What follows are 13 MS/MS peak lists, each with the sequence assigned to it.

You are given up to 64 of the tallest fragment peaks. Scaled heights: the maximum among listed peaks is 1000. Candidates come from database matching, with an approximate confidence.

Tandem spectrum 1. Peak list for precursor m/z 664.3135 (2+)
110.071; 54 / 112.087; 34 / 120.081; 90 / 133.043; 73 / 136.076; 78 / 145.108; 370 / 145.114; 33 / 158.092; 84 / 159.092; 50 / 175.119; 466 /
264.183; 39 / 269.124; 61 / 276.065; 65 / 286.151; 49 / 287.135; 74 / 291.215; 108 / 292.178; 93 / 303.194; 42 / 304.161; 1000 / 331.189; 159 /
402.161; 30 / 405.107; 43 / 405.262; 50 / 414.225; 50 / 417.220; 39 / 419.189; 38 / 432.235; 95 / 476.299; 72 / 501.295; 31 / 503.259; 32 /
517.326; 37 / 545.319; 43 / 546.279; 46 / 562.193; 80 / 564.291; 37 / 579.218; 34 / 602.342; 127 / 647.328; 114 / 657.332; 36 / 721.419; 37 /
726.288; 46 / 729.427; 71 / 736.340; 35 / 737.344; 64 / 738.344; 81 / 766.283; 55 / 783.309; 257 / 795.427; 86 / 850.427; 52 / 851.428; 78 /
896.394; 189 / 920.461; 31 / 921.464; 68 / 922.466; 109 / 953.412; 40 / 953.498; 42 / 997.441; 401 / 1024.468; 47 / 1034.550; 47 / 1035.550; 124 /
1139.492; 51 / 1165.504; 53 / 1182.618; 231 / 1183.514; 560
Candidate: [+144.1021]-WTLGFC[+57.0215]DER (very high, 99%)
Cleavages seen: 8 of 8
Peak labels:
- immonium R-NH3, 112.087
- immonium F, 120.081
- immonium C(cam), 133.043
- intact tag, 145.108
- y1-NH3, 158.092
- immonium W, 159.092
- y1, 175.119
- int C[+57.0215]D, 276.065
- y2-H2O, 286.151
- y2-NH3, 287.135
- a1, 303.194
- y2, 304.161
- b1, 331.189
- y3-NH3, 402.161
- int C[+57.0215]DE, 405.107
- b2-H2O, 414.225
- y3, 419.189
- b2, 432.235
- a3, 517.326
- b3, 545.319
- y4-NH3, 562.193
- y4, 579.218
- b4, 602.342
- y5, 726.288
- y6-NH3, 766.283
- y6, 783.309
- y7, 896.394
- y8, 997.441
- b7, 1024.468

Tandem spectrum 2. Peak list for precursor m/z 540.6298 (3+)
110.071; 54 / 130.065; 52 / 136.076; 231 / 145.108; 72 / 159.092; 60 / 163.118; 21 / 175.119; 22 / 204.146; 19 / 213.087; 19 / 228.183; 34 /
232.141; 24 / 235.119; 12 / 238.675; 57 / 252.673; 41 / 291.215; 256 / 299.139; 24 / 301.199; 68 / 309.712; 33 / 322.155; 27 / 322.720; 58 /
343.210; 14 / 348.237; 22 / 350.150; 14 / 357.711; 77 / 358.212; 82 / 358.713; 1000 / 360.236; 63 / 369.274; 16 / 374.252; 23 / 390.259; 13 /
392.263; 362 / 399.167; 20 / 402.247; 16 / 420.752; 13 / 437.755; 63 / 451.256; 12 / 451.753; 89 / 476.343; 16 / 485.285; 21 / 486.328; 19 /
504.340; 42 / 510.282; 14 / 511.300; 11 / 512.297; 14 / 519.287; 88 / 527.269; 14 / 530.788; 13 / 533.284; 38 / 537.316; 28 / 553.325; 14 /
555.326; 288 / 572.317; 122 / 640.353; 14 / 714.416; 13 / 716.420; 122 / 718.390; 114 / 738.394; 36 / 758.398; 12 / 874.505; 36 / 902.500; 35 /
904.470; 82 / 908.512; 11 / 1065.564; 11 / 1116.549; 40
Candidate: [+144.1021]-SK[+144.1021]PDWYYTK[+144.1021] (very high, 99%)
Cleavages seen: 8 of 8
Peak labels:
- immonium Y, 136.076
- intact tag, 145.108
- immonium W, 159.092
- a1, 204.146
- int PD, 213.087
- b1, 232.141
- b2++, 252.673
- y1, 291.215
- b3++, 301.199
- int WY-CO, 322.155
- int WY, 350.150
- b4++, 358.713
- y2-H2O, 374.252
- y2, 392.263
- int PDW, 399.167
- b5++, 451.753
- a2, 476.343
- int K[+144.1021]PD, 485.285
- b2-H2O, 486.328
- b2, 504.340
- b6++, 533.284
- y3-H2O, 537.316
- y3, 555.326
- b4, 716.420
- y4, 718.390
- a5, 874.505
- b5, 902.500
- y5, 904.470
- b6, 1065.564
- y7, 1116.549

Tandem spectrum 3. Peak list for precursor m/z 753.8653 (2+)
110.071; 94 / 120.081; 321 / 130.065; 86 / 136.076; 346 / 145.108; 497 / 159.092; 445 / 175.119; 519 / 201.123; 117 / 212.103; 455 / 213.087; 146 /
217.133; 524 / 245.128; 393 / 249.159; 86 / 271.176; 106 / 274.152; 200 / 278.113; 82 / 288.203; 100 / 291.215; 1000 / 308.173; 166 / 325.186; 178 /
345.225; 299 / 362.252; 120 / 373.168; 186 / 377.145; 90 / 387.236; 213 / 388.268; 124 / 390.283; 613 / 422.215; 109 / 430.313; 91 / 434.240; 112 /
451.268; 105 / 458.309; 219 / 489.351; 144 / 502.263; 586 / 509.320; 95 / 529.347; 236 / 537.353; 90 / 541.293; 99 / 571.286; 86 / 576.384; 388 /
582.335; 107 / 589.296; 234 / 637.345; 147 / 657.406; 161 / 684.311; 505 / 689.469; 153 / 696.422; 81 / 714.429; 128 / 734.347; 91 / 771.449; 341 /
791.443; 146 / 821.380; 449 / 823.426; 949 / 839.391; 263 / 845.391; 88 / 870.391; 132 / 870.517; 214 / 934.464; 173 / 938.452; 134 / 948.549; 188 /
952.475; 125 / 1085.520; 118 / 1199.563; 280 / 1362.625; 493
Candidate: [+144.1021]-YNFDWWYLR (very high, 99%)
Cleavages seen: 8 of 8
Peak labels:
- immonium F, 120.081
- immonium Y, 136.076
- intact tag, 145.108
- immonium W, 159.092
- y1, 175.119
- y2-NH3, 271.176
- y2, 288.203
- b1, 308.173
- int NFD, 377.145
- b2, 422.215
- y3-NH3, 434.240
- y3, 451.268
- a3, 541.293
- y4, 637.345
- b4, 684.311
- y5, 823.426
- b5, 870.391
- y6, 938.452
- y7, 1085.520
- y8, 1199.563

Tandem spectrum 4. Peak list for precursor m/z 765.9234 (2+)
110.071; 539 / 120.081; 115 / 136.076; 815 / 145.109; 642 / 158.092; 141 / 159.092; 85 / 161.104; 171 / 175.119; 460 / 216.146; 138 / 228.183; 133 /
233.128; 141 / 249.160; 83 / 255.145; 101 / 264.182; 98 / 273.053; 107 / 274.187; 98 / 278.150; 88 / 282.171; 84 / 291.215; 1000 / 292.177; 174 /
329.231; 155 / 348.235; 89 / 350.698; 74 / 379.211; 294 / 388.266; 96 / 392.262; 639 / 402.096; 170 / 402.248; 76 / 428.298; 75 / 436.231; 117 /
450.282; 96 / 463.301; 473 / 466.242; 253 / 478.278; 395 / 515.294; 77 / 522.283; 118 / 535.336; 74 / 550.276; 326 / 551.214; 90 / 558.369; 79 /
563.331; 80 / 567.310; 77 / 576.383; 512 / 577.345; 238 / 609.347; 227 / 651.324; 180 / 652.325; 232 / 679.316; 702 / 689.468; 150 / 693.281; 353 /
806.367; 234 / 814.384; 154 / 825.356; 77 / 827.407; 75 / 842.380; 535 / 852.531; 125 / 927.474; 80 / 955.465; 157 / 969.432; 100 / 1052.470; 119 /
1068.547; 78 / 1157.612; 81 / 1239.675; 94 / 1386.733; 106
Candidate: [+144.1021]-FSGNEYILATK[+144.1021] (very high, 99%)
Cleavages seen: 10 of 10
Peak labels:
- immonium F, 120.081
- immonium Y, 136.076
- intact tag, 145.109
- a1, 264.182
- y1-NH3, 274.187
- y1, 291.215
- b1, 292.177
- b2, 379.211
- y2, 392.262
- b3, 436.231
- y3, 463.301
- a4, 522.283
- b4, 550.276
- y4-H2O, 558.369
- y4, 576.383
- a5, 651.324
- b5, 679.316
- y5, 689.468
- a6, 814.384
- b6-NH3, 825.356
- b6, 842.380
- y6, 852.531
- a7, 927.474
- b7, 955.465
- b8, 1068.547
- y10, 1239.675

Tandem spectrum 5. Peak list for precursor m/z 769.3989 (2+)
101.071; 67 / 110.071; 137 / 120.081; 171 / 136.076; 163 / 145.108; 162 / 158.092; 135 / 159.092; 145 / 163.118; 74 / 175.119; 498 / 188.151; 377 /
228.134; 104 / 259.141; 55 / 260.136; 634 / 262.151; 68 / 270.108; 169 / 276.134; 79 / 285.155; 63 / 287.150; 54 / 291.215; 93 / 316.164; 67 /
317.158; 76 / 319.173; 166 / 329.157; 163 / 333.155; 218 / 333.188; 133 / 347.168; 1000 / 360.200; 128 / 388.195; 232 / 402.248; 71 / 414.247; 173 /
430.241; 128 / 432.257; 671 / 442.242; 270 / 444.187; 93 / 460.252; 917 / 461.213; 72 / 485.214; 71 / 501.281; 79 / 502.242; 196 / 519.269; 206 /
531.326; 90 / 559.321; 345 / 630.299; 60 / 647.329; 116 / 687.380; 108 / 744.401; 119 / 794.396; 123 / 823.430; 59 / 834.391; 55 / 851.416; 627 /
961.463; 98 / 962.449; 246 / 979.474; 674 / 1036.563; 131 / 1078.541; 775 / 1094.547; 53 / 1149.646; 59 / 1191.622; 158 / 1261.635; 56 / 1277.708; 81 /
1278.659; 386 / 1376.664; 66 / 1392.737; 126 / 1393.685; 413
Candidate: [+144.1021]-DSIVQGFQWGTR (very high, 99%)
Cleavages seen: 10 of 11
Peak labels:
- immonium Q, 101.071
- immonium F, 120.081
- intact tag, 145.108
- y1-NH3, 158.092
- immonium W, 159.092
- y1, 175.119
- int VQ, 228.134
- y2-NH3, 259.141
- b1, 260.136
- int FQ, 276.134
- int VQG, 285.155
- y3-NH3, 316.164
- a2, 319.173
- b2-H2O, 329.157
- int QGF, 333.155
- y3, 333.188
- b2, 347.168
- a3, 432.257
- b3-H2O, 442.242
- b3, 460.252
- int QGFQ, 461.213
- y4-NH3, 502.242
- y4, 519.269
- a4, 531.326
- b4, 559.321
- y5-NH3, 630.299
- y5, 647.329
- b5, 687.380
- b6, 744.401
- y6, 794.396
- y7-NH3, 834.391
- y7, 851.416
- y8-H2O, 961.463
- y8-NH3, 962.449
- y8, 979.474
- y9, 1078.541
- y10, 1191.622
- y11-NH3, 1261.635
- y11, 1278.659

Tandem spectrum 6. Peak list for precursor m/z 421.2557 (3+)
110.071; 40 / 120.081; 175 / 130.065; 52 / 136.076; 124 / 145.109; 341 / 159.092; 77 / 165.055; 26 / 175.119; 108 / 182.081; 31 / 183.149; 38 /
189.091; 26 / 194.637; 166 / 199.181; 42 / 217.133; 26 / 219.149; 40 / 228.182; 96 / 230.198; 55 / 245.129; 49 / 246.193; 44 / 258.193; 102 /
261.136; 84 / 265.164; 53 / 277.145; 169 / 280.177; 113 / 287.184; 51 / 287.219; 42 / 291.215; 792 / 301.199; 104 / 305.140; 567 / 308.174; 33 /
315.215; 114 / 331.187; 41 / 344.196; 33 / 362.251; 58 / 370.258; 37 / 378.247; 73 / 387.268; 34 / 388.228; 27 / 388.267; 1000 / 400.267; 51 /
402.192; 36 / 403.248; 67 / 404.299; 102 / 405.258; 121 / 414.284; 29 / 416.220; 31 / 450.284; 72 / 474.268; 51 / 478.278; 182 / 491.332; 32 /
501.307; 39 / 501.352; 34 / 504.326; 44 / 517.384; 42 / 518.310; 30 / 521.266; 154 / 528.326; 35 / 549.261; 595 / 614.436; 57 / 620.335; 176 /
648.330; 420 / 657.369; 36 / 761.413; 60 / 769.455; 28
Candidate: [+144.1021]-DSLSTLIPK[+144.1021] (high, 85%)
Cleavages seen: 4 of 8
Peak labels:
- intact tag, 145.109
- y2++, 194.637
- y1, 291.215
- y2-H2O, 370.258
- y2, 388.267
- y3, 501.352
- y4, 614.436
- a5, 620.335
- b5, 648.330
- b6, 761.413

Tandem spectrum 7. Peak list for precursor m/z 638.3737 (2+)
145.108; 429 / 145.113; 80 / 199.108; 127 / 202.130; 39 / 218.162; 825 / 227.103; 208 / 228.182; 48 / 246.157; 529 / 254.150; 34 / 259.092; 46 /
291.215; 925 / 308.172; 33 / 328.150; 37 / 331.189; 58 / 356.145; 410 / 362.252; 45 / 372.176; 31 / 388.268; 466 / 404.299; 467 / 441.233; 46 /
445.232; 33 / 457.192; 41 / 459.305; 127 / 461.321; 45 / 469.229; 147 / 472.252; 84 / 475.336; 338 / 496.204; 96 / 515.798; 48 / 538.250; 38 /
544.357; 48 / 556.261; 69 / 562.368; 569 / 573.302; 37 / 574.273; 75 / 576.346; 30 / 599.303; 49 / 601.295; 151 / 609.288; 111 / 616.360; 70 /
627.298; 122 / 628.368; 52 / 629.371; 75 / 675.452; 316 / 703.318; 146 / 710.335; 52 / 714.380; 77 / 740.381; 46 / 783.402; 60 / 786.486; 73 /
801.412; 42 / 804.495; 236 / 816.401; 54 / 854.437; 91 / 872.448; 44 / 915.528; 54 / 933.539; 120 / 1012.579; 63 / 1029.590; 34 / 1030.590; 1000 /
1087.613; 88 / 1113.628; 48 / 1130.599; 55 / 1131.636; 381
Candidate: [+144.1021]-TPEELSAIK[+144.1021] (very high, 99%)
Cleavages seen: 8 of 8
Peak labels:
- intact tag, 145.108
- int PE-CO, 199.108
- a1, 218.162
- int PE, 227.103
- b1, 246.157
- int EE, 259.092
- y1, 291.215
- int PEE, 356.145
- int EEL, 372.176
- y2, 404.299
- int PEEL, 469.229
- b3, 472.252
- y3, 475.336
- y8++, 515.798
- y4-H2O, 544.357
- int PEELS, 556.261
- y4, 562.368
- a4, 573.302
- b4, 601.295
- int PEELSA, 627.298
- parent-H2O++, 629.371
- y5, 675.452
- b5, 714.380
- b6-H2O, 783.402
- y6-H2O, 786.486
- b6, 801.412
- y6, 804.495
- b7-H2O, 854.437
- b7, 872.448
- y7-H2O, 915.528
- y7, 933.539
- y8-H2O, 1012.579
- y8, 1030.590

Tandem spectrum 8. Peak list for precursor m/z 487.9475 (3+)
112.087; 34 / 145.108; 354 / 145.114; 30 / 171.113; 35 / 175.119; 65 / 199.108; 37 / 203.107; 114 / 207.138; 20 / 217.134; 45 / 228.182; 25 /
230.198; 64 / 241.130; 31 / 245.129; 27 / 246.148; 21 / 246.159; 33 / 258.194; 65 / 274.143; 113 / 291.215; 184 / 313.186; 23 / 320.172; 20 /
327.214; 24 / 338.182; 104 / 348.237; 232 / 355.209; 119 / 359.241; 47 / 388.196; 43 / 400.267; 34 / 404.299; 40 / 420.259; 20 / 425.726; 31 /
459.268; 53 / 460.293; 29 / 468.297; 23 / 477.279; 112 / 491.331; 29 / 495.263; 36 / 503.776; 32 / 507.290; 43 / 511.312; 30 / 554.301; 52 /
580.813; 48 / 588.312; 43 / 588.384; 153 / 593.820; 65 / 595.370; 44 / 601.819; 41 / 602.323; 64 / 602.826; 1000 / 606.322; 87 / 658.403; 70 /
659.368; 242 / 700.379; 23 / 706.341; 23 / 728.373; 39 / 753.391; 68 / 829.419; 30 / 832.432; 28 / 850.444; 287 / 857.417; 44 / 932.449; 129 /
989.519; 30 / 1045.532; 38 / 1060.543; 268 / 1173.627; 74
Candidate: [+144.1021]-IPTRPFEEGK[+144.1021] (very high, 99%)
Cleavages seen: 9 of 9
Peak labels:
- immonium R-NH3, 112.087
- intact tag, 145.108
- int PT-CO, 171.113
- int PT, 199.108
- int PF-CO, 217.134
- a1, 230.198
- int PF, 245.129
- b1, 258.194
- y1, 291.215
- y2, 348.237
- int PTR, 355.209
- y6++, 425.726
- y3-H2O, 459.268
- y3, 477.279
- y7-NH3++, 495.263
- y7++, 503.776
- y8++, 554.301
- y4-H2O, 588.312
- y9-H2O++, 593.820
- b4-NH3, 595.370
- y9++, 602.826
- y4, 606.322
- int PTRPFE, 728.373
- y5, 753.391
- y6-H2O, 832.432
- y6, 850.444
- y7-NH3, 989.519

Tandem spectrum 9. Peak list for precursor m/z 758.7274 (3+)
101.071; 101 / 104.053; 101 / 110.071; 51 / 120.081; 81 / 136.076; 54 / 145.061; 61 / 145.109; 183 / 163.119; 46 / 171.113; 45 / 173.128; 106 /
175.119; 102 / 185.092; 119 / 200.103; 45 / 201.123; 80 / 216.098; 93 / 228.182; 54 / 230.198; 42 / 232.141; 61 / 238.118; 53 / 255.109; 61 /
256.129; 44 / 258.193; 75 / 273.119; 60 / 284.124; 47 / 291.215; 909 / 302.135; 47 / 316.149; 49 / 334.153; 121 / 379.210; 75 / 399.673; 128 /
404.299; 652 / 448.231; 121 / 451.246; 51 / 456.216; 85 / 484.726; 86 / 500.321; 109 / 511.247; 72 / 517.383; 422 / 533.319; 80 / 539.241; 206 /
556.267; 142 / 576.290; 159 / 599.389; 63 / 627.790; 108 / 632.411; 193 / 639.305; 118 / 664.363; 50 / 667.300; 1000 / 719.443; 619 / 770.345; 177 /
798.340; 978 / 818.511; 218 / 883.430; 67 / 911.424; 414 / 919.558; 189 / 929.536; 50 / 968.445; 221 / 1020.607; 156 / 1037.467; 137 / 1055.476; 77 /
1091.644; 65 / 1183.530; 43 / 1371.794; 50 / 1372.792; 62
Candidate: [+144.1021]-SFC[+57.0215]QMLGSQATTVSDILK[+144.1021] (very high, 99%)
Cleavages seen: 17 of 17
Peak labels:
- immonium Q, 101.071
- immonium M, 104.053
- immonium F, 120.081
- int GS, 145.061
- intact tag, 145.109
- int LG, 171.113
- int TV-CO, 173.128
- int QA, 200.103
- int TV, 201.123
- int SQ, 216.098
- b1, 232.141
- int GSQ-H2O, 255.109
- int GSQ, 273.119
- int VSD-H2O, 284.124
- y1, 291.215
- int VSD, 302.135
- int SDI, 316.149
- b2, 379.210
- y2, 404.299
- a3, 511.247
- y3, 517.383
- b3, 539.241
- y4, 632.411
- a4, 639.305
- b4, 667.300
- y5, 719.443
- a5, 770.345
- b5, 798.340
- y6, 818.511
- a6, 883.430
- b6, 911.424
- y7, 919.558
- b7, 968.445
- y8, 1020.607
- b8-H2O, 1037.467
- b8, 1055.476
- y9, 1091.644
- b9, 1183.530

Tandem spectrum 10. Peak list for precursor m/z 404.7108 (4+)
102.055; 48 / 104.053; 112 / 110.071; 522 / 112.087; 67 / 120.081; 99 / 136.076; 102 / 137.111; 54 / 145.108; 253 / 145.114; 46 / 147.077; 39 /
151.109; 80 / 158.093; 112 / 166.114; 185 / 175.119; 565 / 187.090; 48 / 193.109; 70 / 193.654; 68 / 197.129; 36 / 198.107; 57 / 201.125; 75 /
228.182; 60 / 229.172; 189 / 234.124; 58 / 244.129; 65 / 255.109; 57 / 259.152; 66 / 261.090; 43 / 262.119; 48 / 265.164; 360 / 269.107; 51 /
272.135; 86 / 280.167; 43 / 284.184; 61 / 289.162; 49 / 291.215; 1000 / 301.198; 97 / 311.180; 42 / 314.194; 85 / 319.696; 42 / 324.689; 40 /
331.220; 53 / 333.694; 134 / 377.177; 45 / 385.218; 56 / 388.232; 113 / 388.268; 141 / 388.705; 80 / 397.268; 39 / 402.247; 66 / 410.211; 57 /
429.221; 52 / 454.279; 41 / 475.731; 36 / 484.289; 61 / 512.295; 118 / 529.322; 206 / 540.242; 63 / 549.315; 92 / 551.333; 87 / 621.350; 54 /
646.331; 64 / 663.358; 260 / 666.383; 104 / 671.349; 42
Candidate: [+144.1021]-RLDHMMEIDRR (very high, 99%)
Cleavages seen: 7 of 10
Peak labels:
- immonium E, 102.055
- immonium M, 104.053
- immonium H, 110.071
- immonium R-NH3, 112.087
- intact tag, 145.108
- b1++, 151.109
- y1-NH3, 158.093
- y2++, 166.114
- y1, 175.119
- int ME, 261.090
- b3++, 265.164
- int HM, 269.107
- int DR, 272.135
- y4++, 280.167
- y2-NH3, 314.194
- b4-H2O++, 324.689
- y2, 331.220
- b4++, 333.694
- int IDR, 385.218
- b2-NH3, 397.268
- y6++, 410.211
- y3-NH3, 429.221
- y7++, 475.731
- b3-NH3, 512.295
- b3, 529.322
- b4, 666.383
- y5-NH3, 671.349

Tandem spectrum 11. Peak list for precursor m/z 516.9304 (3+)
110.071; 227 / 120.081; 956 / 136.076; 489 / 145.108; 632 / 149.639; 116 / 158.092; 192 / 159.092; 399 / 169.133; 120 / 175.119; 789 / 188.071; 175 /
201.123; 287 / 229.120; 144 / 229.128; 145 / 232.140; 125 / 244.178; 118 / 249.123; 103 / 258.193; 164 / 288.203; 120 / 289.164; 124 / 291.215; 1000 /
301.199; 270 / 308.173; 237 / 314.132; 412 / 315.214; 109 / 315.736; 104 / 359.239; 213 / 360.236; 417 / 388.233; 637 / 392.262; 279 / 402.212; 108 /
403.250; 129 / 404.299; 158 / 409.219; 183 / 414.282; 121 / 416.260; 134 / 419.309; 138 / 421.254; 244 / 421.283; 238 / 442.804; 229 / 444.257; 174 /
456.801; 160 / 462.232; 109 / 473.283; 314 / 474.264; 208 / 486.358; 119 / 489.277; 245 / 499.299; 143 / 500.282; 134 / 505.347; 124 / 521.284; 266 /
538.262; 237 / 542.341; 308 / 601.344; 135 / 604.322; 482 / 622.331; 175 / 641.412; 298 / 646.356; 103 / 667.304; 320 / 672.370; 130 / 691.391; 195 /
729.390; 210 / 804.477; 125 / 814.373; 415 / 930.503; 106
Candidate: [+144.1021]-FTGATIFEEYAR (very high, 99%)
Cleavages seen: 7 of 11
Peak labels:
- immonium F, 120.081
- immonium Y, 136.076
- intact tag, 145.108
- y1-NH3, 158.092
- y1, 175.119
- y2-NH3, 229.128
- y3, 409.219
- b4, 521.284
- y4, 538.262
- b5-H2O, 604.322
- b5, 622.331
- y5, 667.304
- y6, 814.373

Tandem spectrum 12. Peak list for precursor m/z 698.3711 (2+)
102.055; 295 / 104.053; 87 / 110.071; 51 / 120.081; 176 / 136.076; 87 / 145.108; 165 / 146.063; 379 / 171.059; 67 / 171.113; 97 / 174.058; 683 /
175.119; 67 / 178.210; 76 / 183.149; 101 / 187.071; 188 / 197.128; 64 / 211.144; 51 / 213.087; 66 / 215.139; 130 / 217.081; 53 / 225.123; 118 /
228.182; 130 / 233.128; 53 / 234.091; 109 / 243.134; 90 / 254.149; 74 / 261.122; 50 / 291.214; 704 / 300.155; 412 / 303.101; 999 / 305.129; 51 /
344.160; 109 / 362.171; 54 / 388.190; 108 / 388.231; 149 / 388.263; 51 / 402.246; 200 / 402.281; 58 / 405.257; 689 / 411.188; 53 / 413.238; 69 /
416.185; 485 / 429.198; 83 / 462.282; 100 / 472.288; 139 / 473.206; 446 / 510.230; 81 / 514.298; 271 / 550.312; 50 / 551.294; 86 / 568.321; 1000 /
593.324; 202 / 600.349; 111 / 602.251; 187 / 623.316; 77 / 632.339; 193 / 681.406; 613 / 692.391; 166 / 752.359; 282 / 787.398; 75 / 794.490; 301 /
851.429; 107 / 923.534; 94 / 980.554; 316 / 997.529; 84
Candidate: [+42.0106]-MELGELLYNK[+144.1021] (very high, 99%)
Cleavages seen: 9 of 9
Peak labels:
- immonium E, 102.055
- immonium M, 104.053
- immonium Y, 136.076
- intact tag, 145.108
- a1, 146.063
- int LG, 171.113
- b1, 174.058
- int GE, 187.071
- int EL-CO, 215.139
- int EL-H2O, 225.123
- int EL, 243.134
- y1, 291.214
- int ELG, 300.155
- b2, 303.101
- a3, 388.190
- y2-NH3, 388.231
- y2, 405.257
- int LGEL, 413.238
- b3, 416.185
- int ELGE, 429.198
- b4, 473.206
- y3-H2O, 550.312
- y3-NH3, 551.294
- y3, 568.321
- b5, 602.251
- y4, 681.406
- y5, 794.490
- y6, 923.534
- y7, 980.554

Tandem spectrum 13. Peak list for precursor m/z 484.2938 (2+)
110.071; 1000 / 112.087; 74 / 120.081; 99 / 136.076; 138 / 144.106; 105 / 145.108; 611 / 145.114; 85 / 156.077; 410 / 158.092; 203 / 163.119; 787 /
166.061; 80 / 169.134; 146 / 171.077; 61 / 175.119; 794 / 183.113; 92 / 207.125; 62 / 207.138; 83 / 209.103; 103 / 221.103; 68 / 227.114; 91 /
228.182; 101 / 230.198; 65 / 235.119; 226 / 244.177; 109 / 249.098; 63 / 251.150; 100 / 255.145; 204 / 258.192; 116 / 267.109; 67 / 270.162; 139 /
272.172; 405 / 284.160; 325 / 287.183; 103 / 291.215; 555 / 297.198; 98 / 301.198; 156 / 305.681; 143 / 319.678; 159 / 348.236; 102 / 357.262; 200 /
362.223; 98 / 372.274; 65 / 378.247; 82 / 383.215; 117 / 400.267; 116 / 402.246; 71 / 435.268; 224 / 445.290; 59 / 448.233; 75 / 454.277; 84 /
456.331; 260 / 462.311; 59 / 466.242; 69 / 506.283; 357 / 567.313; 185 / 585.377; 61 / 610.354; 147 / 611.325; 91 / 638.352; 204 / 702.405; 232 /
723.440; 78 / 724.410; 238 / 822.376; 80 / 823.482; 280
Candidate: [+144.1021]-VIVEHAR (very high, 98%)
Cleavages seen: 5 of 6
Peak labels:
- immonium H, 110.071
- immonium R-NH3, 112.087
- intact tag, 145.108
- y1-NH3, 158.092
- y1, 175.119
- b1, 244.177
- b2, 357.262
- y3, 383.215
- b3, 456.331
- b4, 585.377
- y5, 611.325
- y6, 724.410

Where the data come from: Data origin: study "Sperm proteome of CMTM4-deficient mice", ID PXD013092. The biological material was derived from Mus musculus. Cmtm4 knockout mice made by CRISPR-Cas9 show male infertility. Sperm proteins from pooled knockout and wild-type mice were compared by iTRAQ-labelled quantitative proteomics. The sample was digested using trypsin. Recorded on Q Exactive.